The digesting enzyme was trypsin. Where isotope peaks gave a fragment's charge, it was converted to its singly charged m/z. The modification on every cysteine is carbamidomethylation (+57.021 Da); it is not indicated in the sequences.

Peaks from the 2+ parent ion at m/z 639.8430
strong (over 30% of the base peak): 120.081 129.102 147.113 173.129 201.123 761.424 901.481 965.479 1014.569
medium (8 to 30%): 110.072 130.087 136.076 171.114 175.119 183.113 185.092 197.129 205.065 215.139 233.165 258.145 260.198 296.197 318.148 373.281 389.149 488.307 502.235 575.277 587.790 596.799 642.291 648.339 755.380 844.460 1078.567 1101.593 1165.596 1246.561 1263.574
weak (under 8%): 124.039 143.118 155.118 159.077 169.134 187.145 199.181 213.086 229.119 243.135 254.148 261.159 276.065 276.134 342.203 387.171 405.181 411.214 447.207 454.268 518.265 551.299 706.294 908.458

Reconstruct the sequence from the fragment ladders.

The precursor has m/z 639.8430 and charge 2+, which gives a neutral mass of 1277.671 Da.

The y series goes from the C-terminus, and its starting value is water plus a proton (19.018):
y1 147.113: +128.095 = K
y2 260.198: +113.085 = L/I
y3 373.281: +113.083 = L/I
y4 488.307: +115.026 = D
y5 648.339: +160.032 = C(+57.02)
y6 761.424: +113.085 = L/I
y7 908.458: +147.034 = M(+15.99)
y8 965.479: +57.021 = G
y9 1078.567: +113.088 = L/I
y10 1165.596: +87.029 = S
From the last y ion to the intact peptide (MH+): 113.08 = L/I

Stepping through the b ions from the N-terminus, beginning from a proton (1.007):
b2 201.123: +200.116 = a gap, perhaps L/I + S, or T + V
b 518.265: +317.142 = a gap, left open

It matches ISLGM[Oxidation]LCDLLK, which is 1277.672 Da by calculation. The mass differences alone cannot distinguish L from I.

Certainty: 0.99
Ion assignments:
129.102: y1-18
130.087: y1-17
143.118: int. LG-28
147.113: y1
171.114: int. LG
173.129: a2
183.113: b2-18
201.123: b2
205.065: int. GM[Oxidation]
229.119: int. DL
258.145: int. SLG
260.198: y2
276.065: int. CD
296.197: b3-18
318.148: int. LGM[Oxidation]
342.203: int. DLL
373.281: y3
389.149: int. LCD
405.181: int. SLGM[Oxidation]
454.268: b5-64
488.307: y4
502.235: int. LCDL
518.265: b5
648.339: y5
761.424: y6
844.460: y7-64
901.481: y8-64
908.458: y7
965.479: y8
1014.569: y9-64
1078.567: y9
1101.593: y10-64
1165.596: y10